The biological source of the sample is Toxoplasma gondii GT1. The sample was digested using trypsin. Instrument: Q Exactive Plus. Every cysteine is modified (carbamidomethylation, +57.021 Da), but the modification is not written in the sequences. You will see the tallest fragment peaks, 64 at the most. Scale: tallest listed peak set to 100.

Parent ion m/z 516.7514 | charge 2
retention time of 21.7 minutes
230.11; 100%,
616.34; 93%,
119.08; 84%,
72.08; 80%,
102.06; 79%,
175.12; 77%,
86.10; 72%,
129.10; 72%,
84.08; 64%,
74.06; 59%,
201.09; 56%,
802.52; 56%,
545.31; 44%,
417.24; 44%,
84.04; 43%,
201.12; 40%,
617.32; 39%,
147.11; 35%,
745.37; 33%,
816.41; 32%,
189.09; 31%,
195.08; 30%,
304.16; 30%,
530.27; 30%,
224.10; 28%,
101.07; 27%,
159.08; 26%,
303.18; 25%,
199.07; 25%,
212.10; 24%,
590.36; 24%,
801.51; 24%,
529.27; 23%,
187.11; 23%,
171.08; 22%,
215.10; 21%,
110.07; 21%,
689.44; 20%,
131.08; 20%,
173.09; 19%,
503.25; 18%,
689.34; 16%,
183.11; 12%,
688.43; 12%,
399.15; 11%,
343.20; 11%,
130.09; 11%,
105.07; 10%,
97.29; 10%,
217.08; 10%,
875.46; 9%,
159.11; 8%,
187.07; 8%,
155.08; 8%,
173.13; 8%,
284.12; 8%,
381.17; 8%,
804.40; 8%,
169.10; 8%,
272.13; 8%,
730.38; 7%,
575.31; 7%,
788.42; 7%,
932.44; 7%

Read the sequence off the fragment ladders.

The precursor ion at m/z 516.7514 carries charge 2+, so its neutral mass is 1031.488 Da.

Beginning at water plus a proton (19.018), read the y ions from the C-terminus:
y1 175.12: +156.10 = R
y2 304.16: +129.04 = E
y3 417.24: +113.08 = L/I
y4 545.31: +128.07 = Q
y5 616.34: +71.03 = A
y6 745.37: +129.03 = E
y7 816.41: +71.04 = A
End of the y ladder to MH+: 216.09 = tentatively D + T, or E + S, order unknown

These singly charged ions give only part of the sequence: [gap 216.09]AEAQLER. L = Leu or Ile.

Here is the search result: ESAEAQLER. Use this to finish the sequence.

216.09: ES, 216.075 by calculation
Peptide mass: 1031.488 Da (calculated).

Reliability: 0.99
Peak identities: immonium E-H2O = 84.04, immonium L/I = 86.10, immonium Q = 101.07, a1 = 102.06, y1 = 175.12, a2 = 189.09, b2-H2O = 199.07, b2 = 217.08, int(AEA) = 272.13, y2 = 304.16, b4-H2O = 399.15, y3 = 417.24, y4 = 545.31, y5 = 616.34, y6 = 745.37, y7 = 816.41